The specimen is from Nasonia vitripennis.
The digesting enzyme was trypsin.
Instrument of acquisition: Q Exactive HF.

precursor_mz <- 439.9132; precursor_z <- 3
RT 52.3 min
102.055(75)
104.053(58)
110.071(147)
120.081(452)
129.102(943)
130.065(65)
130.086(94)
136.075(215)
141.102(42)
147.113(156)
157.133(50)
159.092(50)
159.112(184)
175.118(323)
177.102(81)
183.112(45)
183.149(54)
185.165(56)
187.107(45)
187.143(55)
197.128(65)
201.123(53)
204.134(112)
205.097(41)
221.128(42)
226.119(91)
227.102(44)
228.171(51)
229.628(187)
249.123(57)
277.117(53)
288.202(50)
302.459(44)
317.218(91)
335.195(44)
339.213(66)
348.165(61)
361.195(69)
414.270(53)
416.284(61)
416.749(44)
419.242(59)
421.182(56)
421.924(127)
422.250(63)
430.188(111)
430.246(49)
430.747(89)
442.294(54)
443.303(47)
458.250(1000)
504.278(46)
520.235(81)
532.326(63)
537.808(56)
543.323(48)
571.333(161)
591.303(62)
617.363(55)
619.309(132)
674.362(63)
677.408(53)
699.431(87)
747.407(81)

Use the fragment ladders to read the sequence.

For the precursor at m/z 439.9132 in charge state 3+, the neutral mass is 1316.718 Da.

y series from the C-terminal end, starting value H2O + H+ (19.018):
y1 175.118: +156.100 = R
y2 361.195: +186.077 = W
y3 458.250: +97.055 = P
y4 571.333: +113.083 = L/I
y5 699.431: +128.098 = K
What remains between the final y ion and the whole peptide (MH+)? 618.29 = an unassigned stretch

b series, read from the N-terminus, beginning at a proton (1.007):
b? 520.235: +519.228 = an unassigned stretch
b? 619.309: +99.074 = V
b? 747.407: +128.098 = K

Result: [gap 519.228]VKLPWR, incomplete where a mass is shown. I and L are not distinguished.

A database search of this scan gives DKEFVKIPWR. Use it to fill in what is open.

519.228: DKEF, 519.233 by calculation
Peptide mass: 1316.724 Da (calculated).

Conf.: 90%
Ion assignments: 175.118 -> y1; 361.195 -> y2; 458.250 -> y3; 229.628 -> y3 2+; 571.333 -> y4; 699.431 -> y5; 537.808 -> y8 2+; 520.235 -> b4; 619.309 -> b5; 747.407 -> b6; 430.747 -> b7 2+; 226.119 -> b2-H2O; 227.102 -> b2-NH3; 228.171 -> int(VK); 249.123 -> int(EF-CO); 277.117 -> int(EF); 504.278 -> int(KEFV); 102.055 -> immonium E; 120.081 -> immonium F; 159.092 -> immonium W